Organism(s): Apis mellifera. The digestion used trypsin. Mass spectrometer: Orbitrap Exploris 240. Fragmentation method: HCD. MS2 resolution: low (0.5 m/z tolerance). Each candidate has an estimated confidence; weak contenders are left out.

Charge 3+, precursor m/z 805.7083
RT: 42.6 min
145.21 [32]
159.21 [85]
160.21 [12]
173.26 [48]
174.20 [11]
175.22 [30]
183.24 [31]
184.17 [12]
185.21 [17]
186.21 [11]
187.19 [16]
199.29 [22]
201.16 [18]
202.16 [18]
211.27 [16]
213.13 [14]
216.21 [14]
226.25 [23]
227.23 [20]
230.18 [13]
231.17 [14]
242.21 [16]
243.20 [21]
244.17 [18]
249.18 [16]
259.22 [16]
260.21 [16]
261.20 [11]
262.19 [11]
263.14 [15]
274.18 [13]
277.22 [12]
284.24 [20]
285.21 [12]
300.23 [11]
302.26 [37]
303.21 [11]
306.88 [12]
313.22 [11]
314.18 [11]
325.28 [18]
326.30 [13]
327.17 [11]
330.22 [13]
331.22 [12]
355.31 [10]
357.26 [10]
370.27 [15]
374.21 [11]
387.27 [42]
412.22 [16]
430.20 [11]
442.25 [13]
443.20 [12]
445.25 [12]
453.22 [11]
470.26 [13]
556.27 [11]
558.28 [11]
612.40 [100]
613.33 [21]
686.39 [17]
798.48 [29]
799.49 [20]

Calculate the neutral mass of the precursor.
2414.103 Da [(m/z − 1.00728) × 3].

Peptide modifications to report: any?
Nope.

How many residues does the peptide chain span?
A total of 20 residues.

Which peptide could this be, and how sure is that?
1) IIQDSEIMQEDDSLWPQPDR	confident, 99%

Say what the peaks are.
y1 (175.22), y3 (387.27), y5 (612.40), y6 (798.48), b3 (355.31), b4 (470.26), b6 (686.39), y3-NH3 (370.27), a2 (199.29), immonium W (159.21), y5 isotope (613.33)

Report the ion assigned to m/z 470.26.
It is b4 at m/z 470.26: the first 4 residues (IIQD), charge 1+.

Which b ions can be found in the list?
b3, b4 and b6.

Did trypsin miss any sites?
No missed cleavages.

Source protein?
Protein mago nashi homolog (LOC724628, A0A7M7L8I8), residues 63 to 82.